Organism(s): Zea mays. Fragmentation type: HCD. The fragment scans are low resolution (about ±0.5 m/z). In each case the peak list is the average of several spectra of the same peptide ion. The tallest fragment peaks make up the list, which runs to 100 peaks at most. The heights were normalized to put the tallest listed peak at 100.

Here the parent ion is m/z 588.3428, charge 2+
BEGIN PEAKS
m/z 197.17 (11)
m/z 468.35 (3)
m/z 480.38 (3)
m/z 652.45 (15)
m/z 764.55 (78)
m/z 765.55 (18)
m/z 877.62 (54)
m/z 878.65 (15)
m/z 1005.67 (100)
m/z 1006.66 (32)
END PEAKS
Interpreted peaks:
y6	764.55
y7	877.62
y9	1005.67
y6 isotope	765.55
y7 isotope	878.65
y9 isotope	1006.66
Match: AVGALIALYER
Conf.: strong
Alternative assignments: nothing close
Monoisotopic mass: 1174.6710 Da; Intensity explained: 90%; Bond coverage: 3 of 10